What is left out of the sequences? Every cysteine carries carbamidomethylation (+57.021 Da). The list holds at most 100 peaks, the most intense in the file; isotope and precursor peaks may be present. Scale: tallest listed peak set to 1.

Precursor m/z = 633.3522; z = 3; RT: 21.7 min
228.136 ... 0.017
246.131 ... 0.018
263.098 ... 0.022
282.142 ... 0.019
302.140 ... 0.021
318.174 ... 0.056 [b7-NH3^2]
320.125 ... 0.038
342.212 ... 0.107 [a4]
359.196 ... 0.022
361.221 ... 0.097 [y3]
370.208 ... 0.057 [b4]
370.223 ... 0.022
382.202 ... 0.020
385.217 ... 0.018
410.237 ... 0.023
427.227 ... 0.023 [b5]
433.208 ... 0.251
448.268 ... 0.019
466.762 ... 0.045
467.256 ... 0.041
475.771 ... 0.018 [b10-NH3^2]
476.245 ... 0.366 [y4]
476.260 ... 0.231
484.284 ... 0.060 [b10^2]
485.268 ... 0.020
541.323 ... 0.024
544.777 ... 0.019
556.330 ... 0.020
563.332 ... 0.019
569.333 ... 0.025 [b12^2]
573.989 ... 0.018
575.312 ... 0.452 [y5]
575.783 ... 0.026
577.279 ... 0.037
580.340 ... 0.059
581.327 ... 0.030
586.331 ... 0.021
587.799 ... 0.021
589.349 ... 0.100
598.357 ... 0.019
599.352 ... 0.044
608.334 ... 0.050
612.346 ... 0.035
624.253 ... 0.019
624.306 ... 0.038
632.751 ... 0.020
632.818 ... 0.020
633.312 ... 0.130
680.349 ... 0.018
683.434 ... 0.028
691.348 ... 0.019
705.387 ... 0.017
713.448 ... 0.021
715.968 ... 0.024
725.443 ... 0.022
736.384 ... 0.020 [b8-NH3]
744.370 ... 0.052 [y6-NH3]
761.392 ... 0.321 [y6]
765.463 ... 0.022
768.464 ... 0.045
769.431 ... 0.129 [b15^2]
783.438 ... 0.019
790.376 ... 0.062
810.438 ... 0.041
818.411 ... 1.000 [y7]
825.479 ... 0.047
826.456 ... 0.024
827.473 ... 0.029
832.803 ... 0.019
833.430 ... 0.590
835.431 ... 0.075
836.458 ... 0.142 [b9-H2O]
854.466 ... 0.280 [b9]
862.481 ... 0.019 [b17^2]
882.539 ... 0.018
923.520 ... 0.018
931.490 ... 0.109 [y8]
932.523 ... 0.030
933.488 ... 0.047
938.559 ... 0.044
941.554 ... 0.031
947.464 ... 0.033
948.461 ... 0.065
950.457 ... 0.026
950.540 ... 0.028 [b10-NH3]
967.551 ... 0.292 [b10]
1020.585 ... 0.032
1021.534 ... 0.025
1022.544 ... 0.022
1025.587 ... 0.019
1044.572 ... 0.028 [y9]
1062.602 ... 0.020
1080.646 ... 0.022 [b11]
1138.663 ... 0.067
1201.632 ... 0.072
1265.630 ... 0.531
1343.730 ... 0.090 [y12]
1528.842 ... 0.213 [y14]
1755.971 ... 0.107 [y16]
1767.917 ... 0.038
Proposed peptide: AANIGKPTTLIGWVDSVR, probability 99%
Modified residues: none
Molecular formula: C85H140N24O25
Theoretical neutral mass: 1897.0421 Da
Matched intensity: 51%
Bonds covered: 12 of 17
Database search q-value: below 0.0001
Protein match: Aspartate--tRNA(Asp/Asn) ligase (aspS, B2UKU7)
Protein positions: 14-31
Protein's organism: Akkermansia muciniphila
Order not fixed by the main ion series: N3-I4, P7-T9, S16-V17
Another precursor seems to contribute: IGFDPM[Oxidation]LPGFR [z=2] - b4 433.208, y4 476.260, b7 790.376, y7 833.430, y8 948.461

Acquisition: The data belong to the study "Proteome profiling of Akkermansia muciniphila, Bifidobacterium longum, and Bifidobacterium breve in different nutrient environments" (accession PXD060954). Sample from Akkermansia muciniphila ATCC BAA-835. Recorded for this sample: strain: ATCC BAA-835; treatment: monoculture; medium: BHI base medium; material: cell pellet; time: 24 h. The proteins were cleaved with trypsin. Analysis was carried out on timsTOF Pro.